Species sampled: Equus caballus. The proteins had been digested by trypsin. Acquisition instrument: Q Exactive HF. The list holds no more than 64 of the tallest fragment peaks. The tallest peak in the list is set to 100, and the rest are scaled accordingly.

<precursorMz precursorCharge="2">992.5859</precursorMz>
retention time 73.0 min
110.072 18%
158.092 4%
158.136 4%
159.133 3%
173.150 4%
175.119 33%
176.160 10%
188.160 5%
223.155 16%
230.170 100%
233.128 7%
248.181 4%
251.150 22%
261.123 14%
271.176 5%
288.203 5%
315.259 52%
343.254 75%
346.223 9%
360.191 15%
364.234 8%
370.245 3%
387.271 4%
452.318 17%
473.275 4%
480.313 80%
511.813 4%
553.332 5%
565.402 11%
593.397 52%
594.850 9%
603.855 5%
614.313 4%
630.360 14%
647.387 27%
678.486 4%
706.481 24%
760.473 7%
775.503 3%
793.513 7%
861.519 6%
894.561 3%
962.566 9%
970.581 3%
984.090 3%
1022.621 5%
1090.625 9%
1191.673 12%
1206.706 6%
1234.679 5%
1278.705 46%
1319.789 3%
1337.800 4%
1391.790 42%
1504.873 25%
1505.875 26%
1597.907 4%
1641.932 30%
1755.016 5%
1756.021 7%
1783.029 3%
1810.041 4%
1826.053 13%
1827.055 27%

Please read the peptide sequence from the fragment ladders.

Precursor at m/z 992.5859 and 2+, hence neutral mass 1983.157 Da.

y ladder, starting at 19.018 for water plus a proton, read from the C-terminus:
y1 175.119: +156.101 = R
y2 288.203: +113.084 = L/I
y3 387.271: +99.068 = V
y5 647.387: +260.116 = tentatively L/I + M(+15.99), or P + Y, order unknown
y6 760.473: +113.086 = L/I
y7 861.519: +101.046 = T
y8 962.566: +101.047 = T
y9 1090.625: +128.059 = Q
y10 1191.673: +101.048 = T
y11 1278.705: +87.032 = S
y12 1391.790: +113.085 = L/I
y13 1504.873: +113.083 = L/I
y14 1641.932: +137.059 = H
Intact peptide (MH+) less the final y ion: 342.23 = L/I with the terminal +229.16

The b-ion series, read from the N-terminus, with a start of 1.007 (one proton):
b1 343.254: +342.247 = L/I with the terminal +229.16
b2 480.313: +137.059 = H
b3 593.397: +113.084 = L/I
b4 706.481: +113.084 = L/I
b5 793.513: +87.032 = S
b6 894.561: +101.048 = T
b7 1022.621: +128.060 = Q
b ion 1337.800: +315.179 = a gap (residues unknown)
b ion 1597.907: +260.107 = tentatively L/I + M(+15.99), or P + Y, order unknown
Delta (MH+ - H2O - last b): 368.25 = a gap (residues unknown)

What the steps support is [TMT6plex]-LHLLSTQTTL[gap 260.107]VLR; they leave the rest open. L = Leu or Ile.

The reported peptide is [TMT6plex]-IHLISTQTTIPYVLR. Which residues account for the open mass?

Gap 260.107 -> PY (260.116)
The whole peptide comes to 1983.172 Da, against 1983.157 measured.

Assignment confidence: confident, 99%
Marked peaks:
110.072,immonium H
158.092,y1-NH3
175.119,y1
223.155,int. HL-CO
230.170,tag ion
233.128,int. PY-CO
251.150,int. HL
261.123,int. PY
271.176,y2-NH3
288.203,y2
315.259,a1
343.254,b1
360.191,int. PYV
364.234,int. HLI
370.245,y3-NH3
387.271,y3
452.318,a2
473.275,y8-NH3++
480.313,b2
511.813,b7++
553.332,b8-H2O++
565.402,a3
593.397,b3
603.855,b9-H2O++
630.360,y5-NH3
647.387,y5
678.486,a4
706.481,b4
760.473,y6
775.503,b5-H2O
793.513,b5
861.519,y7
894.561,b6
962.566,y8
1022.621,b7
1090.625,y9
1191.673,y10
1206.706,b9-H2O
1278.705,y11
1319.789,b10-H2O
1337.800,b10
1391.790,y12
1504.873,y13
1505.875,y13 isotope
1597.907,b12
1641.932,y14